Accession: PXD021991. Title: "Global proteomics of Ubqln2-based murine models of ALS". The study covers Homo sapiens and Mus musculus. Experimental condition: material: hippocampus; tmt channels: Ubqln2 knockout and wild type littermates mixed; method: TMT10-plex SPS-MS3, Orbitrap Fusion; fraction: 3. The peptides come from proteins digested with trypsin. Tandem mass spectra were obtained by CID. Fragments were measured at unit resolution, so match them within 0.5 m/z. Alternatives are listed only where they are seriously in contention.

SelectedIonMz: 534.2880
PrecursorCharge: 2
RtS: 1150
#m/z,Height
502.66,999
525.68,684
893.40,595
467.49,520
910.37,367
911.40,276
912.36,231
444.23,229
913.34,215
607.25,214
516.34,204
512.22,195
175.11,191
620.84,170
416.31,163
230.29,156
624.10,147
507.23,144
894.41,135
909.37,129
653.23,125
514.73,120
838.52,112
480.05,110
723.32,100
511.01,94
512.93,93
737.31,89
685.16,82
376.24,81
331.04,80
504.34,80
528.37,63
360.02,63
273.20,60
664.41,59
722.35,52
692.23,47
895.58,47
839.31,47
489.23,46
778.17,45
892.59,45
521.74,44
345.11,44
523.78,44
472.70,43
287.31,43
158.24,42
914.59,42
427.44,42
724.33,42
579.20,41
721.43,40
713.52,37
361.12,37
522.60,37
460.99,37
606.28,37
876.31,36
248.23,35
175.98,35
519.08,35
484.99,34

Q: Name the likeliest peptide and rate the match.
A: [TMT6plex]-TLYGNDR, 0.98

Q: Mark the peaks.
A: 175.11 (y1) | 624.10 (y5) | 737.31 (y6) | 331.04 (b1) | 444.23 (b2) | 607.25 (b3) | 664.41 (b4) | 893.40 (b6) | 606.28 (y5-H2O) | 876.31 (b6-NH3) | 416.31 (a2) | 525.68 (prec-H2O(2+)) | 894.41 (b6 iso1)

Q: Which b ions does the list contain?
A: b1, b2, b3, b4 and b6.

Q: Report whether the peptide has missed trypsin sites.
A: Zero.

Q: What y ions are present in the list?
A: y1, y5 and y6.

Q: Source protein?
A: Glutamate receptor ionotropic, kainate 3 (GRIK3, Q13003, Homo sapiens), residues 455 to 461; number of other genes with the same peptide: 1.